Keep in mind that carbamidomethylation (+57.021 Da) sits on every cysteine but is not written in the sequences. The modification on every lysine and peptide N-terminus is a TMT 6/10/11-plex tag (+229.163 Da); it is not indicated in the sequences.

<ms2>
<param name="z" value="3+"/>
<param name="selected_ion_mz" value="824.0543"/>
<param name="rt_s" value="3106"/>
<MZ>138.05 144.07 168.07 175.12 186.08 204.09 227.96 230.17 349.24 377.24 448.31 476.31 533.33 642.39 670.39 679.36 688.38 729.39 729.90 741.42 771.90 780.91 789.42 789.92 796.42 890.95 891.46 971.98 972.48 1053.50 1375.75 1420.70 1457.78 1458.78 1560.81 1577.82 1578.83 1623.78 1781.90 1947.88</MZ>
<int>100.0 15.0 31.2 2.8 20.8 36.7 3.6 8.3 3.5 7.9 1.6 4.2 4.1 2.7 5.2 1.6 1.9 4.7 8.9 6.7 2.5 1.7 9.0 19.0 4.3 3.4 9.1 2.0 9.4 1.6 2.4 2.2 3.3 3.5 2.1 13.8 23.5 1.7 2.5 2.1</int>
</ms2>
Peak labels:
175.12  y1+ +R
377.24  b1+ +F
476.31  b2+ +V
533.33  b3+ +G
670.39  b4+ +H
741.42  b5+ +A
349.24  a1+
448.31  a2+
642.39  a4+
138.05  ox HexNAc fragment
144.07  ox HexNAc fragment
168.07  ox HexNAc-2H2O
186.08  ox HexNAc-H2O
204.09  ox HexNAc
789.42  Y1++
890.95  Y2++
971.98  Y3++
1577.82  Y1+
230.17  intact tag
1578.83  Y1+ 13C
Interpretation: FVGHAPN[Glycan:HexNAc3Hex3]FTR (confidence 0.90)
Mass error: +1.5 ppm; Matched intensity: 77%; Bond coverage: 6 of 9; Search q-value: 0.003; From protein: EG:8D8.1 protein (fs(1)N, O76904); Organism: Drosophila melanogaster; Order taken from the database: P6-T9

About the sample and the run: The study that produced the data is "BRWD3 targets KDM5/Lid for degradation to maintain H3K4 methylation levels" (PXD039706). The sample was obtained from Drosophila melanogaster. Conditions of this sample: material: embryos; time: 18-24 h after egg laying; extract: anti-HA immunoprecipitation; mixed conditions: BRWD3-HA IP and Oregon-R control IP, 3 replicates each. The peptides result from digestion with trypsin. Acquisition details: instrument Orbitrap Fusion, fragmentation HCD.